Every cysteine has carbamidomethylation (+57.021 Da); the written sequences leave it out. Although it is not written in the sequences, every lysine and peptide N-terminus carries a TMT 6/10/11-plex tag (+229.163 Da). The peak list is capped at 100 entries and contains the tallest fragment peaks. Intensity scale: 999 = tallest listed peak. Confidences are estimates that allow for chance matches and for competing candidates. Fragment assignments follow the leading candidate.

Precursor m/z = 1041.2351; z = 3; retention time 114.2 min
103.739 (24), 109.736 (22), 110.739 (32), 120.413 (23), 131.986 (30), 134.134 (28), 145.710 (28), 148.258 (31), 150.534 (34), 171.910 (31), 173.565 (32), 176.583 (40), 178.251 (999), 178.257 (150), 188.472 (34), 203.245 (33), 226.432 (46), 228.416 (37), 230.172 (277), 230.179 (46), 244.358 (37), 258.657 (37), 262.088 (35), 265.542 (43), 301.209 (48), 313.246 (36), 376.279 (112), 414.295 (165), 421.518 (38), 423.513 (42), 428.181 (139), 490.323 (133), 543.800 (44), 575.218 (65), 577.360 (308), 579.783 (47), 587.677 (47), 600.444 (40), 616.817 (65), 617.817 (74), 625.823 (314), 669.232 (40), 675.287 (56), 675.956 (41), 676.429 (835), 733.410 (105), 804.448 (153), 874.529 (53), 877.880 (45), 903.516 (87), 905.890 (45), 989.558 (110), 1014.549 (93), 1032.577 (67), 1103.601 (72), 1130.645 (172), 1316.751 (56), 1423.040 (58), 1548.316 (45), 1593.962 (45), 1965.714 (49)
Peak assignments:
- b4, 676.43
- b3, 577.36
- whole tag, 230.17
- y8, 1130.65
- b2, 414.30
- y5, 804.45
- int. PTDN, 428.18
- y2, 490.32
- y1, 376.28
- b7, 989.56
- y4, 733.41
- y7-NH3, 1014.55
- y6, 903.52
- b8, 1103.60
- int. PTDNM(ox), 575.22
- y10, 1316.75
- b6, 874.53
- b1, 301.21
- int. NM(ox), 262.09
First choice: AIYVPTDNM(ox)VVSAAQSVVQVANENK - high, 99%
Elemental formula: C130[13C]8H227N33[15N]2O44S | Calculated monoisotopic mass: 3120.6531 Da | Mass error: +9.7 ppm | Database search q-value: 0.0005 | From protein: ABC transporter substrate-binding protein (Dhaf_2828, B8FXD3) | Protein positions: 236-260

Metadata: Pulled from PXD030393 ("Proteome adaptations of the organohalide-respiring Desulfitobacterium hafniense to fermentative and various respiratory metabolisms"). The sample was sourced from Desulfitobacterium hafniense DCB-2. Recorded for this sample: strain: DCB-2; material: cells; extract: OFF-Gel peptide fraction; fraction: 02. Digestion enzyme: trypsin. MS2 spectra: HCD, acquired on Orbitrap Fusion Lumos.